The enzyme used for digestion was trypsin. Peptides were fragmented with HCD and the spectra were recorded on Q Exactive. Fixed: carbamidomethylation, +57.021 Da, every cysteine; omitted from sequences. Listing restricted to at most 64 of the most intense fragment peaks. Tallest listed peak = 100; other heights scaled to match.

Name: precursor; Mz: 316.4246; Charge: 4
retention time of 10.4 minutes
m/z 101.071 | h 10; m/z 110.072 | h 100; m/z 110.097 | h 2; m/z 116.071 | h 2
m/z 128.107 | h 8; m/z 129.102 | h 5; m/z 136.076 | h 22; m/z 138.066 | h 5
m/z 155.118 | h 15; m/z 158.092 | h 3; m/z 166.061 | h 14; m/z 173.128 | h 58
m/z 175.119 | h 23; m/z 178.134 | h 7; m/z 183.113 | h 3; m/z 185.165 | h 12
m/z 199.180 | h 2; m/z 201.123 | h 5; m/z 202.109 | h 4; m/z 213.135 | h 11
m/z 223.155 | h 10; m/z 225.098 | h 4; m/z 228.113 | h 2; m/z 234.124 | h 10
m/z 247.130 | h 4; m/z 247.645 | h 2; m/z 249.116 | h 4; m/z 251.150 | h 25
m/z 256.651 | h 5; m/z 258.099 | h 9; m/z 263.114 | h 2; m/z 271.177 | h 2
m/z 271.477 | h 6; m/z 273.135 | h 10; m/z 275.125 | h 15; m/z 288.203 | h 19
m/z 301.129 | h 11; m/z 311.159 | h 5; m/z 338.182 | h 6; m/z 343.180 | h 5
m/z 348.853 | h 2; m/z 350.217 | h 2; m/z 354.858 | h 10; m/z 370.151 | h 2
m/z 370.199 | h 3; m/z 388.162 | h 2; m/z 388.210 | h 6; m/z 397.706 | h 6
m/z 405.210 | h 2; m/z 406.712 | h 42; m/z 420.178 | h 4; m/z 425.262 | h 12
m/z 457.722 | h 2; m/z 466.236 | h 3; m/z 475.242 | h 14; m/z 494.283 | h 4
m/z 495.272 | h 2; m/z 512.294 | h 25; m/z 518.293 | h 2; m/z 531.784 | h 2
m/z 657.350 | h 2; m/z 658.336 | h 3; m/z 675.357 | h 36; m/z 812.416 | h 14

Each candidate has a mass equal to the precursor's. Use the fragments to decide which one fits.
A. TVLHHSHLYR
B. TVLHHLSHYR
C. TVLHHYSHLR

TVLHHYSHLR, option C. Match counts for b and y ions: 10 for A, 10 for B and 15 for C.

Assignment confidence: 0.99
Interpreted peaks:
110.072	H immonium
136.076	Y immonium
158.092	y1-NH3+
173.128	a2+
175.119	y1+
183.113	b2-H2O+
201.123	b2+
213.135	y3++
223.155	internal LH-CO
225.098	internal SH
247.130	internal HH-CO
247.645	y4-H2O++
251.150	internal LH
256.651	y4++
271.177	y2-NH3+
271.477	y6+++
273.135	internal HY-CO
275.125	internal HH
288.203	y2+
301.129	internal HY
338.182	y5++
350.217	internal VLH
354.858	y8+++
370.151	internal HYS-H2O
388.162	internal HYS
388.210	internal LHH
397.706	y6-H2O++
406.712	y6++
425.262	y3+
466.236	y7-H2O++
475.242	y7++
494.283	y4-H2O+
495.272	y4-NH3+
512.294	y4+
531.784	y8++
657.350	y5-H2O+
658.336	y5-NH3+
675.357	y5+
812.416	y6+